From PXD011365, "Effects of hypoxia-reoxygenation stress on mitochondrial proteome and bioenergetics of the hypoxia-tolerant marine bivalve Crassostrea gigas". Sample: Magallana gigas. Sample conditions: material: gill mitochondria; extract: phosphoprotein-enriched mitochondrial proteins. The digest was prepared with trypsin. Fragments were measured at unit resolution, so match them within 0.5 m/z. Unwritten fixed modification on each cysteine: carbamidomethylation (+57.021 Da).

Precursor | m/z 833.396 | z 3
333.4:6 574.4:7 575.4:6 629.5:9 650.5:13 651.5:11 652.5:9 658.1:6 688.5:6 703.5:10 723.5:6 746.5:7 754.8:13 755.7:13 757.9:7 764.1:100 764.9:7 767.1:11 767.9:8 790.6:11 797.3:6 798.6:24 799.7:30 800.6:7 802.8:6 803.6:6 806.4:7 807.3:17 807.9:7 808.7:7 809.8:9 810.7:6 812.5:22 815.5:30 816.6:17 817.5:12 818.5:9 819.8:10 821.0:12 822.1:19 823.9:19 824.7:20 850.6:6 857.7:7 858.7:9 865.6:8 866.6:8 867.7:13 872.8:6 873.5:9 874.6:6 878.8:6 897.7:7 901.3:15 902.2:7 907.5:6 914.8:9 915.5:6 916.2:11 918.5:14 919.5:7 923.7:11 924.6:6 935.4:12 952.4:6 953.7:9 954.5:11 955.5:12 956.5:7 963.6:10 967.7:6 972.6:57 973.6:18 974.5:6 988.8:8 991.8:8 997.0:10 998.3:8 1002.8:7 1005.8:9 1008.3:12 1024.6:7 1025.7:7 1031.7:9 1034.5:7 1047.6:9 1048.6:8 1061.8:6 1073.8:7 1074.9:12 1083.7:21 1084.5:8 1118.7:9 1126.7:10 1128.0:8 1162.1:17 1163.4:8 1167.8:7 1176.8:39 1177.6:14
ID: FMVQTM[Oxidation]FAPDGPIESQEQLWK [fair]; FM[Oxidation]VQTMFAPDGPIESQEQLWK [speculative]
Positional isomers that this scan does not fully resolve.
Interpreted peaks, assuming the first:
764.1  y13++
972.6  b8+
1176.8  b20++
799.7  y14++
1083.7  b19++
973.6  b8+ iso1
901.3  b7+
918.5  y7+
955.5  b8-NH3+
703.5  y5+
997.0  y17++
629.5  y10++
1047.6  y8+
919.5  y7+ iso1
574.4  y4+
902.2  b7+ iso1
956.5  b8-NH3+ iso1
658.1  y11++
333.4  y2+